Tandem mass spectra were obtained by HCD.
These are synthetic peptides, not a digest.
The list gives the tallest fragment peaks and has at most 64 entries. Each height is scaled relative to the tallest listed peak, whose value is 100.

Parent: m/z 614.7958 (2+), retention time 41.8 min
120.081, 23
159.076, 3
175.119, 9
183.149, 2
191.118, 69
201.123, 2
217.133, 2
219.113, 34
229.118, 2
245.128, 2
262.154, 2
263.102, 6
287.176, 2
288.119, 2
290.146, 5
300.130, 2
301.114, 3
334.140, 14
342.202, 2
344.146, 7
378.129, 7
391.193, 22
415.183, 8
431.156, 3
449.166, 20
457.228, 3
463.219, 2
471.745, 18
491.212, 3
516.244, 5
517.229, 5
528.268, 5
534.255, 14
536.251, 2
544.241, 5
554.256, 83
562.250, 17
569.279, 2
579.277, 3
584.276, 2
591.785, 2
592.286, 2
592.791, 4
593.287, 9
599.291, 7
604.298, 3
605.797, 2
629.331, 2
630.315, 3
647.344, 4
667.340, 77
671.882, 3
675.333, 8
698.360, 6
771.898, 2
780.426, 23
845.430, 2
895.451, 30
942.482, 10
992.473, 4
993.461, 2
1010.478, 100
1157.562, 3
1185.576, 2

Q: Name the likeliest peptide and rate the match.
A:
* AFDDLLYTDR (99%)

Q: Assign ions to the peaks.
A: 175.119 y(1) +R; 290.146 y(2) +D; 391.193 y(3) +T; 554.256 y(4) +Y; 667.340 y(5) +L; 780.426 y(6) +L; 895.451 y(7) +D; 1010.478 y(8) +D; 579.277 y(9)^2 +F; 219.113 b(2) +AF; 334.140 b(3) +D; 449.166 b(4) +D; 562.250 b(5) +L; 675.333 b(6) +L; 536.251 y(4)-H2O; 992.473 y(8)-H2O; 431.156 b(4)-H2O; 544.241 b(5)-H2O; 191.118 a(2); 534.255 a(5); 647.344 a(6); 201.123 internal-DL-CO; 229.118 internal-DL; 263.102 internal-FD; 342.202 internal-DLL; 344.146 internal-DDL; 378.129 internal-FDD; 457.228 internal-DDLL; 491.212 internal-FDDL; 120.081 Imm-F

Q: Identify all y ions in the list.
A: y1, y2, y3, y4, y5, y6, y7, y8 and y9.